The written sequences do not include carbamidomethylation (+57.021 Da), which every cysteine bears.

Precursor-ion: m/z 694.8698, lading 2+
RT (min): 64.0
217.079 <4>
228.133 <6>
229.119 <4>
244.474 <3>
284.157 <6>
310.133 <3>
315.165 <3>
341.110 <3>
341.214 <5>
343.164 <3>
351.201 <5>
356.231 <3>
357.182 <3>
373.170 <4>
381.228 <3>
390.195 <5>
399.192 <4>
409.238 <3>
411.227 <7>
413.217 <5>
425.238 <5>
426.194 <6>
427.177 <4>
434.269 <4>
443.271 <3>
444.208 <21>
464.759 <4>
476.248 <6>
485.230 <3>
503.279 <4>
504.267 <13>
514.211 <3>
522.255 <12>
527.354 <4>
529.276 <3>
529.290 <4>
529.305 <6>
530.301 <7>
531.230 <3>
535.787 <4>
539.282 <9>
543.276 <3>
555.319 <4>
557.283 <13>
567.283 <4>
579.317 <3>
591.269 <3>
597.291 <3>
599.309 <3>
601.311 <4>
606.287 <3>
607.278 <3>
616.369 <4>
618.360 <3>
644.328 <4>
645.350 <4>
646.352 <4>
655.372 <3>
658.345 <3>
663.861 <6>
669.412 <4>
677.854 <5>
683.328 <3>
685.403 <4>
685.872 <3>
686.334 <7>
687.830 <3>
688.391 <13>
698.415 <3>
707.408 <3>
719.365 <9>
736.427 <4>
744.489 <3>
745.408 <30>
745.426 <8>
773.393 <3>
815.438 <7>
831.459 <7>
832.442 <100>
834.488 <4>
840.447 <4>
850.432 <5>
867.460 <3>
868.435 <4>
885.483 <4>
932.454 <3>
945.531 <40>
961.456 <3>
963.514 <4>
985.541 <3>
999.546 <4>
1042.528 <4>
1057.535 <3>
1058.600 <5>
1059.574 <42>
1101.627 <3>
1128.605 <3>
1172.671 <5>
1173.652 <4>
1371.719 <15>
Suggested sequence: TDLNLSGALIQ[+0.9840]DK - uncertain, 55%
Observed mass: 1387.725 Da
Annotation: 832.442 is y8 | 1059.574 is y10 | 945.531 is y9 | 745.408 is y7 | 444.208 is b4 | 688.391 is y6 | 557.283 is b5 | 504.267 is y4 | 539.282 is b5-H2O | 426.194 is b4-H2O | 228.133 is int. LN | 1172.671 is y11 | 373.170 is y3-H2O | 217.079 is b2 | 427.177 is b4-NH3 | 1042.528 is y10-NH3 | 464.759 is y9-NH3²⁺ | 644.328 is b6 | 229.119 is int. DL | 868.435 is b9-NH3 | 885.483 is b9 | 683.328 is b7-H2O | 867.460 is b9-H2O | 343.164 is int. DLN | 685.872 is precursor-H2O²⁺ | 315.165 is int. NLS

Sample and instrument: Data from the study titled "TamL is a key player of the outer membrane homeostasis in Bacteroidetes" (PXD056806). The analysed material came from Flavobacterium johnsoniae. Sample conditions: medium: CYE medium. The proteins had been digested by trypsin. Data acquired on timsTOF Pro.